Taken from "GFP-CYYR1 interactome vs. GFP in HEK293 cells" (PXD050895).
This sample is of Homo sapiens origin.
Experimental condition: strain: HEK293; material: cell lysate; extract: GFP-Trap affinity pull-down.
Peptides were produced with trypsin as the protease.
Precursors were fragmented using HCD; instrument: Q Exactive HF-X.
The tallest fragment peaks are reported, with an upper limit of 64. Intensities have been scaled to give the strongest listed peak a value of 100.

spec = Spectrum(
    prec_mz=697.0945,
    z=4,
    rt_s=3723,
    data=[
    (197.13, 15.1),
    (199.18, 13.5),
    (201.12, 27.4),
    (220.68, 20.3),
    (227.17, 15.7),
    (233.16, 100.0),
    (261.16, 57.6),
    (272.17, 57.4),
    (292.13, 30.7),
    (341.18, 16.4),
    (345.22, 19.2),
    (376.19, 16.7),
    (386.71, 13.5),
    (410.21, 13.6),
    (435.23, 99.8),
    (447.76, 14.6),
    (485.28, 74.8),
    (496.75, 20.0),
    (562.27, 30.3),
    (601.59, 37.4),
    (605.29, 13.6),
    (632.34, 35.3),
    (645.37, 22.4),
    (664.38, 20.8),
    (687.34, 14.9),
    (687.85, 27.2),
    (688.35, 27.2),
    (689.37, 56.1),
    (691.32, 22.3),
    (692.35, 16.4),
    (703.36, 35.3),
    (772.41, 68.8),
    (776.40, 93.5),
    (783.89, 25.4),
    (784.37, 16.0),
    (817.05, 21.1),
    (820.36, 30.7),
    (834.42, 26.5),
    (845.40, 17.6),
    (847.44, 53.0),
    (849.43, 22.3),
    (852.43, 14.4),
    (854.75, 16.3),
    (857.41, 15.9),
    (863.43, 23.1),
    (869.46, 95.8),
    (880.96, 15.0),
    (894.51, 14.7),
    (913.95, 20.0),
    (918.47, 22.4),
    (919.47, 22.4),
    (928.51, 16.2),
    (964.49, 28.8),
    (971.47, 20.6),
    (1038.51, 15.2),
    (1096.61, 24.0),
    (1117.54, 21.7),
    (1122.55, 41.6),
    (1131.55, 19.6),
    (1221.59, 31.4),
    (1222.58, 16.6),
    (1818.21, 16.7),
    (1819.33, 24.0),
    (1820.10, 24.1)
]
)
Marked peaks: y6 at 772.41; y6++ at 386.71; y7 at 869.46; y7++ at 435.23; y19+++ at 687.34; y21++ at 1117.54; b2 at 261.16; y7-NH3 at 852.43; a2 at 233.16
Hits:
  FLYQSSSASTDHDPLGPLPPGWEKR: 0.60
  something unlisted: 0.40